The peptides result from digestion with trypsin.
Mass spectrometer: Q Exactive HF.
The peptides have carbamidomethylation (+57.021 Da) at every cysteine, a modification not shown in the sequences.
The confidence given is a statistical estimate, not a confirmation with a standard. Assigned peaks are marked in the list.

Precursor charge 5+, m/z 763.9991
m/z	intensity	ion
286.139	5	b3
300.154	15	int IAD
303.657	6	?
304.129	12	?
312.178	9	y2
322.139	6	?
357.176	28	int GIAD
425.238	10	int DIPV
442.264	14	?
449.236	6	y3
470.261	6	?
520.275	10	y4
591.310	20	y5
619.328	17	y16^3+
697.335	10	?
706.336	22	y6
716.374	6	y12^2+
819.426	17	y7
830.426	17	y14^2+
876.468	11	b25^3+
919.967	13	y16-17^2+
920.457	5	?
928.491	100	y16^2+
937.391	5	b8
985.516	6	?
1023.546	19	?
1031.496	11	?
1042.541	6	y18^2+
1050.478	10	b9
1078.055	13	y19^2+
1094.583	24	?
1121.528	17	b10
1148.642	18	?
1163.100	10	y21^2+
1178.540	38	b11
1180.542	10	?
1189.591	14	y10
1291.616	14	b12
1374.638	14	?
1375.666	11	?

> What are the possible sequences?
DLGYYHSTLAGLTVGIADIPVIDNKQEIIDAAHHR
Estimated probability: 99%

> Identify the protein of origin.
DNA-directed RNA polymerase subunit beta' (rpoC, Q8DS47), residues 646 to 680.

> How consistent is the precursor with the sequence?
The calculated value is m/z 764.0001, and the resulting error is -1.3 ppm.